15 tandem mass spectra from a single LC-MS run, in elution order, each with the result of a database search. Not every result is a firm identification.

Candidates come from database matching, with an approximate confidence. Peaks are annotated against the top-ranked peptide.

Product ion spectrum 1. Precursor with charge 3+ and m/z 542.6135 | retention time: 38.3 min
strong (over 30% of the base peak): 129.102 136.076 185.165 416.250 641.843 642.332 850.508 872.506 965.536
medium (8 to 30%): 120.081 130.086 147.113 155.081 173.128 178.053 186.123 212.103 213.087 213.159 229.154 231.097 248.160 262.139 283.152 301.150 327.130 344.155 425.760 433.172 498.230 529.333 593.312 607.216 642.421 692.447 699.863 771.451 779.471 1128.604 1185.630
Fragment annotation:
ion	m/z
y1	147.113
y5	692.447
y6	779.471
y7	850.508
y7++	425.760
y8	965.536
y9	1128.604
y10	1185.630
y10++	593.312
y11++	641.843
b3	344.155
b5	498.230
y1-H2O	129.102
y1-NH3	130.086
b2-NH3	212.103
b3-NH3	327.130
DPGY internal	433.172
immonium Y	136.076
Leading candidate: [Carbamyl]-GKDPGYDASLRLYK - 90%

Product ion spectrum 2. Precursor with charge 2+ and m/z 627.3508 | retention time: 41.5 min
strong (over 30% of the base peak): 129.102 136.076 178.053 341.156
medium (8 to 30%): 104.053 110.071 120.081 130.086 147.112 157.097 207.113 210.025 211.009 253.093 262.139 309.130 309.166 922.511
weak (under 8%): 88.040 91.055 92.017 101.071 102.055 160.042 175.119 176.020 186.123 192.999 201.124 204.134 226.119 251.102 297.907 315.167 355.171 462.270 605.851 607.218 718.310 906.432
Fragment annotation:
ion	m/z
y1	147.112
y2	204.134
b1	157.097
b8	922.511
y1-NH3	130.086
y2-H2O	186.123
y3-NH3	315.167
a1	129.102
immonium D	88.040
immonium Q	101.071
Leading candidate: [Carbamyl]-LLLRGPNDQGK - 40%

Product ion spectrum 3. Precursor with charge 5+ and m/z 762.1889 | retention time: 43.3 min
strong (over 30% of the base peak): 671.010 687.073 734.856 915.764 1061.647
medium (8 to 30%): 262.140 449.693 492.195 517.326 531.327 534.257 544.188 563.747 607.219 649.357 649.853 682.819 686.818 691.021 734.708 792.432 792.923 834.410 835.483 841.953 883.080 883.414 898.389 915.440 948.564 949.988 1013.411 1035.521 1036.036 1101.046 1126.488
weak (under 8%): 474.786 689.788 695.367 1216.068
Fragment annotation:
ion	m/z
y16++	792.432
y17++	841.953
y19++	949.988
y21++	1035.521
y22++	1101.046
y24++	1216.068
y26+++	883.080
y27+++	915.440
b10	948.564
b10++	474.786
b11	1061.647
b11++	531.327
PSEDD internal	544.188
y26+++ isotope	883.414
Leading candidate: LIKAHGTAVGLPSEDDMGNSEVGHNALGAGRIYAQGAK via the M+2 peak - 60%

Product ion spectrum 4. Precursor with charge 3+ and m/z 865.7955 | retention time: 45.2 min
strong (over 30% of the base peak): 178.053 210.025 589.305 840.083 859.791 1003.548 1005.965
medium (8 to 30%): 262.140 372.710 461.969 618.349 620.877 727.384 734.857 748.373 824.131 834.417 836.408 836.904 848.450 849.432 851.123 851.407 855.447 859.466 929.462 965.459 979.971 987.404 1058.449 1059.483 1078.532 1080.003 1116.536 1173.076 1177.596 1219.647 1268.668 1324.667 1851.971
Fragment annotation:
ion	m/z
y5	589.305
y7	851.407
y8	965.459
y9	1078.532
y10	1177.596
y11	1324.667
y22++	1219.647
b7++	372.710
b18++	1003.548
b7-NH3	727.384
precursor-H2O+++	859.466
precursor-NH3+++	859.791
Leading candidate: RSSSGLRPSKTLFVINFDAQNTR via the M+1 peak - 40%

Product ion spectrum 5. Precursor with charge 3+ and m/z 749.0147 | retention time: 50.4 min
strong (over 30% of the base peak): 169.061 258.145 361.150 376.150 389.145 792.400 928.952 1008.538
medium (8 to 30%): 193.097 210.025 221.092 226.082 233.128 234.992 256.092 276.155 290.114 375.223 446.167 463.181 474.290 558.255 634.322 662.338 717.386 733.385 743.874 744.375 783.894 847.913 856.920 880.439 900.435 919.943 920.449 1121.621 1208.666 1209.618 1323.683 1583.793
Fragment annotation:
ion	m/z
y2	276.155
y3	375.223
y4	474.290
y7	880.439
y8	1008.538
y9	1121.621
y11	1323.683
y11++	662.338
y12++	743.874
y13	1583.793
y13++	792.400
y14++	856.920
y15++	900.435
y16++	928.952
b2	169.061
b3	226.082
b4	389.145
b5	446.167
y2-H2O	258.145
y13-NH3++	783.894
y14-H2O++	847.913
y16-H2O++	919.943
a4	361.150
GY-CO internal	193.097
GY internal	221.092
PYD internal	376.150
PYDS internal	463.181
y12++ isotope	744.375
y16-H2O++ isotope	920.449
Leading candidate: AN[Ammonia-loss]GYGSEPYDSIKYNEVVEK - 75%

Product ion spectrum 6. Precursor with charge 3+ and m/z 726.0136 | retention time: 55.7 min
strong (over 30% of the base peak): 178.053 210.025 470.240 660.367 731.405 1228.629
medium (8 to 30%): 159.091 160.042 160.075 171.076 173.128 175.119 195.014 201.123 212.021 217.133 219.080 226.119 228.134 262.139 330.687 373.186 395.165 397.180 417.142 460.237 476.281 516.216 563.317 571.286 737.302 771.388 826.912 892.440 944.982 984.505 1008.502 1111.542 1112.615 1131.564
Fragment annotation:
ion	m/z
y1	175.119
y4	476.281
y5	563.317
y6	660.367
y6++	330.687
y7	731.405
y10	984.505
y12	1228.629
b4-H2O	417.142
b5-H2O	516.216
a2	219.080
GVA internal	228.134
Leading candidate: DMSTVQNATPFN[Ammonia-loss]GVAPSTTVR - 35%

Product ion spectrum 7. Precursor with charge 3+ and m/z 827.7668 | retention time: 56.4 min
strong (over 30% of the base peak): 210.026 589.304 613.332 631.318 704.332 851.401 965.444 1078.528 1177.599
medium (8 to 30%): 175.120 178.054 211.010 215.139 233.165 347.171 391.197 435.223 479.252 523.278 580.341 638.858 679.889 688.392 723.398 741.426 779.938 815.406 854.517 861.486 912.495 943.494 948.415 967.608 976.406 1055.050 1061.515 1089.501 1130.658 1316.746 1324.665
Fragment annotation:
ion	m/z
y1	175.120
y5	589.304
y6	704.332
y7	851.401
y8	965.444
y9	1078.528
y10	1177.599
y11	1324.665
b6	631.318
b8	815.406
b9	943.494
y8-NH3	948.415
TL internal	215.139
Leading candidate: [Carbamyl]-SSSGLRPSKTLFVINFDAQNTR - 75%

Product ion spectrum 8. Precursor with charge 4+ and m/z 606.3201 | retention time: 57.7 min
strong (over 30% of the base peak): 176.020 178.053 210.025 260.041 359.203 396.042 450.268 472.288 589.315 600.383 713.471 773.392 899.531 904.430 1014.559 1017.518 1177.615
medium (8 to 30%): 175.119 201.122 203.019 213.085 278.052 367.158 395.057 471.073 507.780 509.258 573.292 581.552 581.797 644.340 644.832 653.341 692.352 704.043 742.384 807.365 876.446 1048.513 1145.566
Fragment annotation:
ion	m/z
y1	175.119
y3	359.203
y4	472.288
y5	600.383
y6	713.471
y8	899.531
y8++	450.268
y9	1014.559
y9++	507.780
y10	1177.615
y10++	589.315
y11++	653.341
y18+++	704.043
y19+++	742.384
y11-H2O++	644.340
y11-NH3++	644.832
PD internal	213.085
Leading candidate: VPDIRYAGMLQYDGELKLPSR via the M+1 peak - 99%

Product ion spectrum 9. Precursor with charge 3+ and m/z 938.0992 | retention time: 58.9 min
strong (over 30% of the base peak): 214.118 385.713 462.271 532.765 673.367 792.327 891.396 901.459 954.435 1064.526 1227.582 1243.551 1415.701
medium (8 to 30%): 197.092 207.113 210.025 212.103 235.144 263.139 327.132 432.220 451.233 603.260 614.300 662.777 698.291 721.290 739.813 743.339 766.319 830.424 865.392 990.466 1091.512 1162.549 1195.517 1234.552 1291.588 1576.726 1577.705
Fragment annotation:
ion	m/z
y4	432.220
y6	721.290
y7	792.327
y8	891.396
y9	990.466
y10	1091.512
y11	1162.549
y12	1291.588
y15	1576.726
y24++	1243.551
b2	214.118
y24-H2O++	1234.552
b2-NH3	197.092
Leading candidate: VNLPN[Deamidated]GDMVGHTGDIEATVVAC[Carbamidomethyl]EAADR - 75%

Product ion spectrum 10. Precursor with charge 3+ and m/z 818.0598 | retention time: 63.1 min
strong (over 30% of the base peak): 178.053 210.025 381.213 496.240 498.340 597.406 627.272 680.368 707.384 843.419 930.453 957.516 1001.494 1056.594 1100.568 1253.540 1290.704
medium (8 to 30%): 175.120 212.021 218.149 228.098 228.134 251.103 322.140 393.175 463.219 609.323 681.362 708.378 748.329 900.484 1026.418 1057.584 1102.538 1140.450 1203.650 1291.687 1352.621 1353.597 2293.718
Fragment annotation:
ion	m/z
y2	218.149
y3	381.213
y4	496.240
y5	609.323
y6	680.368
y7	843.419
y8	930.453
y9	1001.494
y10	1100.568
b2	228.134
b11	1253.540
b11++	627.272
b12	1352.621
SY internal	251.103
ASY internal	322.140
ASYA internal	393.175
YAID internal	463.219
Leading candidate: INGGQFDKDYDVVASYAIDYAK - 99%

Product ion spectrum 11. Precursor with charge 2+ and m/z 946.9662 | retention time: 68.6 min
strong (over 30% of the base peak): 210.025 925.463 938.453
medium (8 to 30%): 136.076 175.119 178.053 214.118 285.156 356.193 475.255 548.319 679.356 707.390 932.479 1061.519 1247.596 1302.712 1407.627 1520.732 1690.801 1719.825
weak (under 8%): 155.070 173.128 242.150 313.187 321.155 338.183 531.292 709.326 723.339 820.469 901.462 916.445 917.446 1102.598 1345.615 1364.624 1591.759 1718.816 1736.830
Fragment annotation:
ion	m/z
y1	175.119
y2	338.183
y4	548.319
y5	679.356
y7++	475.255
y14	1736.830
b2	214.118
b3	285.156
b4	356.193
b11	1345.615
b14	1718.816
y2-NH3	321.155
y4-NH3	531.292
y7-NH3	932.479
y8-NH3	1061.519
y9-NH3	1247.596
y10-NH3	1407.627
y12-NH3	1591.759
precursor-NH3++	938.453
GAAI internal	313.187
immonium Y	136.076
b14 isotope	1719.825
Leading candidate: [Carbamyl]-LGAAIC[Carbamidomethyl]WENRMPLYR - 45%; [Carbamyl]-IGAAIC[Carbamidomethyl]WENRMPLYR - 45%
The I/L forms fit the peaks equally well.

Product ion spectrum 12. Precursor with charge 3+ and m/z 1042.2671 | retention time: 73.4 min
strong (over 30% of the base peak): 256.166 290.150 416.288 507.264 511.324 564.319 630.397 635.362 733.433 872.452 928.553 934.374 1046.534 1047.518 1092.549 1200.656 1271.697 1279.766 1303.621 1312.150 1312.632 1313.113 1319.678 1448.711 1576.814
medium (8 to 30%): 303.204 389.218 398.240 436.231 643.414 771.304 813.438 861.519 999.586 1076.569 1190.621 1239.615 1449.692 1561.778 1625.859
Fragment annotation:
ion	m/z
y3	303.204
y4	416.288
y7	643.414
y10	928.553
y11	999.586
y13	1200.656
y14	1271.697
b4	398.240
b5	511.324
b12	1279.766
Leading candidate: IGVQIIQNALKTPVYTIASNAGVEGAVIVGK via the M+1 peak - 90%

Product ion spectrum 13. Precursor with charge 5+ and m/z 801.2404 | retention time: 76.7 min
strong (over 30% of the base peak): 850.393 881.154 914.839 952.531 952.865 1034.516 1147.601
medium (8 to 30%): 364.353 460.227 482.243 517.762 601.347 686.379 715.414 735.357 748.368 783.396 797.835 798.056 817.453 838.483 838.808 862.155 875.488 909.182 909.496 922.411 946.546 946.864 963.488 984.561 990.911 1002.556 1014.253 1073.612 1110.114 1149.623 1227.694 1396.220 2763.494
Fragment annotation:
ion	m/z
y24+++	914.839
y25+++	952.531
b9	963.488
b10	1034.516
b11	1147.601
precursor-NH3^5	797.835
y25+++ isotope	952.865
Leading candidate: VIFSTENATALLVVLPC[Carbamidomethyl]AN[Deamidated]SMQKMVWLPLKVSISIK - 40%; VIFSTENATALLVVLPC[Carbamidomethyl]ANSMQKMVWLPLKVSISIK via the M+1 peak - 10%; VIFSTENATALLVVLPC[Carbamidomethyl]ANSMQ[Deamidated]KMVWLPLKVSISIK - 10%
Either deamidation, or the instrument picked a heavier isotope.

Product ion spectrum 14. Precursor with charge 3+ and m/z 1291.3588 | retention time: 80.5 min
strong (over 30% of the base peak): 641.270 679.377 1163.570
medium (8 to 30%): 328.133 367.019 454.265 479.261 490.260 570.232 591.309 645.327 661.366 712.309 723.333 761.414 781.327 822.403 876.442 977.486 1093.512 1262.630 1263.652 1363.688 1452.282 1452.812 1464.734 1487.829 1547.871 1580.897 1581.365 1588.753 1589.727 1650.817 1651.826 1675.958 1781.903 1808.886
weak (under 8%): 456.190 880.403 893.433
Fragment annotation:
ion	m/z
y6	645.327
y16	1547.871
y17	1675.958
y30++	1487.829
b3	328.133
b4	456.190
b5	570.232
b6	641.270
b7	712.309
b8-H2O	781.327
b9-H2O	880.403
PAAAAP internal	479.261
Leading candidate: C[Pyro-carbamidomethyl]ALQNAASVAGMVLTTQAIVVDKPKPKAPAAAAPEGLMV - 40%

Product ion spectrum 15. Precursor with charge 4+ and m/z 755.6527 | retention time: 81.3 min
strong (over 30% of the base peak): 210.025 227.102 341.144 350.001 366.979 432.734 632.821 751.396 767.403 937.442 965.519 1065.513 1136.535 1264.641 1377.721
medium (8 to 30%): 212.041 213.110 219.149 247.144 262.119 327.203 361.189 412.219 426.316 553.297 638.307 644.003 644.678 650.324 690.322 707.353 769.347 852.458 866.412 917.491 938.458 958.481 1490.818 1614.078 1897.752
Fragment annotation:
ion	m/z
y4	638.307
y5	751.396
y6	866.412
y7	937.442
y8	1065.513
y9	1136.535
y10	1264.641
y10++	632.821
y11	1377.721
y12	1490.818
y14++	852.458
y16++	965.519
y16+++	644.003
b2	247.144
b3	361.189
b6	650.324
b7	707.353
b7-NH3	690.322
b10-H2O	958.481
a2	219.149
PE internal	227.102
FN internal	262.119
NVL internal	327.203
PEN internal	341.144
PENVL internal	553.297
Leading candidate: VFNFAAGPATLPENVLLKAQADLYNWR via the M+1 peak - 99%

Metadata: Sample species: Arabidopsis thaliana. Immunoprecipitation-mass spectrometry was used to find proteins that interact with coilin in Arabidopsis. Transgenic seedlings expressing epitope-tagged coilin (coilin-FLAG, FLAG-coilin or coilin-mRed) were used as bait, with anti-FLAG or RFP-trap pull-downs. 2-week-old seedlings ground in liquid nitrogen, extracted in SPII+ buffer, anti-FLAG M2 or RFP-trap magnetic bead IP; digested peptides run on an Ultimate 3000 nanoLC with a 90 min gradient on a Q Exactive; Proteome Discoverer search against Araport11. Recorded for this sample: strain: Col-0; material: seedlings; time: 2 weeks old. Peptides were produced with trypsin as the protease. Run on Q Exactive, fragmented with HCD.